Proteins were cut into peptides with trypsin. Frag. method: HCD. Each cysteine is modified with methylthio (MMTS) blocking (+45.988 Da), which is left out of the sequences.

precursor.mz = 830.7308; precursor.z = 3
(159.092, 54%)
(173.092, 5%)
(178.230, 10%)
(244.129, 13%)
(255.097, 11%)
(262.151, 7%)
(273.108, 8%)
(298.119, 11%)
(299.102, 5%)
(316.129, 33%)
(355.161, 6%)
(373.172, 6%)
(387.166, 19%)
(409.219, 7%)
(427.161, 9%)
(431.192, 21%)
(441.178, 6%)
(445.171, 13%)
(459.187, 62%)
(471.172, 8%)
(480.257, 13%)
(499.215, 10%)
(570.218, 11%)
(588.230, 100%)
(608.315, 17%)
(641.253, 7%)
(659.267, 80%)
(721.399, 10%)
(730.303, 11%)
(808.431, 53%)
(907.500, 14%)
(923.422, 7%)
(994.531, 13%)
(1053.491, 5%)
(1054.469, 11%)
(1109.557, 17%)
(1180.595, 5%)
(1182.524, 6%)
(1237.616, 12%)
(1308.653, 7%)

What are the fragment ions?
262.151 y(2), 409.219 y(3), 480.257 y(4), 608.315 y(5), 721.399 y(6), 808.431 y(7), 907.500 y(8), 994.531 y(9), 1109.557 y(10), 1180.595 y(11), 1237.616 y(12), 1308.653 y(13), 499.215 b(6), 1053.491 b(12), 1182.524 b(13), 355.161 int GPEA, 373.172 int ADSV

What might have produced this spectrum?
- GDPAGTGPEASLEAGADSVSLQAFSR: 0.99

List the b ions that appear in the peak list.
b6, b12 and b13.

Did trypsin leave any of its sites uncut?
No.